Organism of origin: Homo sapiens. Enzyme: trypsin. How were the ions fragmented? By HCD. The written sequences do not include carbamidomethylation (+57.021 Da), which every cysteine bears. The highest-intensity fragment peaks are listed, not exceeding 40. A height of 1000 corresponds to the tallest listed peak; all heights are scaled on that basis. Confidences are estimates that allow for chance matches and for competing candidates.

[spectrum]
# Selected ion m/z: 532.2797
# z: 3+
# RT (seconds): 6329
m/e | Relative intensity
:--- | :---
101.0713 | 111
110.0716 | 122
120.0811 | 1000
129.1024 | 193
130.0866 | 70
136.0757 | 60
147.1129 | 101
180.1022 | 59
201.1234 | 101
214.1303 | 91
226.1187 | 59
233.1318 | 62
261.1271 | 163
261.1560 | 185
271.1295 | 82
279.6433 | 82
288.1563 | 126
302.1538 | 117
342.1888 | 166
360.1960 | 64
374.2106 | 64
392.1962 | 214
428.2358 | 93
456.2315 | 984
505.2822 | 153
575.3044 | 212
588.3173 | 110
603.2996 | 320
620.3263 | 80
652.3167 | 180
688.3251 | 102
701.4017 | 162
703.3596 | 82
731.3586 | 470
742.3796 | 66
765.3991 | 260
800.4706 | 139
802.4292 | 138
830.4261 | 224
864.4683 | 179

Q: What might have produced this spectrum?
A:
- RGQNFQVLM[+15.9949]IMNK | 0.99

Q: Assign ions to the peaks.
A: 147.1129 [y1]; 261.1560 [y2]; 392.1962 [y3]; 505.2822 [y4]; 652.3167 [y5]; 765.3991 [y6]; 864.4683 [y7]; 214.1303 [b2]; 342.1888 [b3]; 456.2315 [b4]; 603.2996 [b5]; 302.1538 [b5++]; 731.3586 [b6]; 830.4261 [b7]; 129.1024 [y1-H2O]; 130.0866 [y1-NH3]; 588.3173 [y5-CH4SO]; 701.4017 [y6-CH4SO]; 800.4706 [y7-CH4SO]; 428.2358 [a4]; 575.3044 [a5]; 703.3596 [a6]; 802.4292 [a7]; 233.1318 [int(LM[+15.9949]-CO)]; 261.1271 [int(LM[+15.9949])]; 360.1960 [int(VLM[+15.9949])]; 374.2106 [int(LM[+15.9949]I)]; 101.0713 [Imm-Q]; 120.0811 [Imm-F]

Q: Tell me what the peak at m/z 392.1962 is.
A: mz=392.1962; ion=y3; description=the last 3 residues (MNK), charge 1+